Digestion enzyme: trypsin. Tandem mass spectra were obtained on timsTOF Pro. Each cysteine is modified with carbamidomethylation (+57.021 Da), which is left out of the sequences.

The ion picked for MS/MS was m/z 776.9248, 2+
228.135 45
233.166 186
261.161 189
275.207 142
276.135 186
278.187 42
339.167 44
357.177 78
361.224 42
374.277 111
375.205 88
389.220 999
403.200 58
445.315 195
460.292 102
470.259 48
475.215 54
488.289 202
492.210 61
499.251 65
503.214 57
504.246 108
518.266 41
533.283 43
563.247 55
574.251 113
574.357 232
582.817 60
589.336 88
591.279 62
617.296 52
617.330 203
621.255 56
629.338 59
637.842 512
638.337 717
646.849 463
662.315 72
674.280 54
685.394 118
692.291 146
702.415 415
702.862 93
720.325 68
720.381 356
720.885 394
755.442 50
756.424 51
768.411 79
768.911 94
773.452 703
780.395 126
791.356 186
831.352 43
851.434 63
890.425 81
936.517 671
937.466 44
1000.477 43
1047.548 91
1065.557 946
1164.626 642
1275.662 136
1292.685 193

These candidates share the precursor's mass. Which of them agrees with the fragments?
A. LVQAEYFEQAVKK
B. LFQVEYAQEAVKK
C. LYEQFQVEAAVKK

Option B, LFQVEYAQEAVKK.

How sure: 0.99
Peaks accounted for:
389.220 → b3
1065.557 → y9
638.337 → y11-NH3 2+
773.452 → y7
936.517 → y8
1164.626 → y10
637.842 → y11-H2O 2+
646.849 → y11 2+
702.415 → y6
720.885 → y12 2+ isotope
720.381 → y12 2+
574.357 → y5
617.330 → b5
488.289 → b4
445.315 → y4
1292.685 → y11
261.161 → b2
276.135 → int. FQ
233.166 → a2
275.207 → y2
1275.662 → y11-NH3
780.395 → b6
685.394 → y6-NH3
374.277 → y3
504.246 → int. FQVE
460.292 → a4
768.911 → precursor-NH3 2+ isotope
1047.548 → y9-H2O
589.336 → a5
375.205 → int. FQV
768.411 → precursor-NH3 2+
357.177 → int. QVE
851.434 → b7
492.210 → int. EYAQ
582.817 → y10 2+
756.424 → y7-NH3
755.442 → y7-H2O
228.135 → int. QV
339.167 → int. QVE-H2O
533.283 → y9 2+
361.224 → a3